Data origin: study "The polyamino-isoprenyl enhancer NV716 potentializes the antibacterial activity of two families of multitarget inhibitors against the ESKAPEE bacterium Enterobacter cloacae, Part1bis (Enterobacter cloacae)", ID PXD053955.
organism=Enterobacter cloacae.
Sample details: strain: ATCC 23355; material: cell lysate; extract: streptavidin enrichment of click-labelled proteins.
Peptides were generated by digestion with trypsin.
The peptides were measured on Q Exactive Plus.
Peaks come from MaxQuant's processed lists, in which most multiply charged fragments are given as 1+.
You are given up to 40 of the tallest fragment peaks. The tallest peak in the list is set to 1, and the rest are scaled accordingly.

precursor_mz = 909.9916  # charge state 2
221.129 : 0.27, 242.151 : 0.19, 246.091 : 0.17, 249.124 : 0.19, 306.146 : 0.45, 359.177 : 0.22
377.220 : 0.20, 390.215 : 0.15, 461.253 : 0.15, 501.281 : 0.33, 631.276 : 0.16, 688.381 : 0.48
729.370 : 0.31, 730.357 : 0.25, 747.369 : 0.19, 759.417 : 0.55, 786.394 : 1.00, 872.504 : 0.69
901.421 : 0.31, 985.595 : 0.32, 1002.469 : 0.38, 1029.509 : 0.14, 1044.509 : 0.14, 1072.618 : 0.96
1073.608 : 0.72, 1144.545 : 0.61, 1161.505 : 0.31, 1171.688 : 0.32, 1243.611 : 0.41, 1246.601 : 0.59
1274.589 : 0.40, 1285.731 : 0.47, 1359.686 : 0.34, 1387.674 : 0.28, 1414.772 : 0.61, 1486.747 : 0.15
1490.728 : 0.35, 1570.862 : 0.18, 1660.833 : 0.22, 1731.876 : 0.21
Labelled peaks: {"390.215": "y(3)", "461.253": "y(4)", "688.381": "y(7)", "759.417": "y(8)", "872.504": "y(9)", "985.595": "y(10)", "1072.618": "y(11)", "1171.688": "y(12)", "1285.731": "y(13)", "1414.772": "y(14)", "1570.862": "y(16)", "249.124": "b(2)", "306.146": "b(3)", "747.369": "b(7)", "631.276": "b(6)-NH3", "221.129": "a(2)", "242.151": "LAG internal", "1073.608": "y(11) 13C"}
Assignment: TFGVENVSILAGGLAGWK - 99%
Error: +0.6 ppm; Matched intensity: 49%; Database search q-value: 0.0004; Protein match: Sulfurtransferase (sseA, A0A7H8UHI2); Organism: Enterobacter cloacae; Measured neutral mass: 1817.969 Da; Stretches of unproven order: T1-F2, G12-L14, G16-K18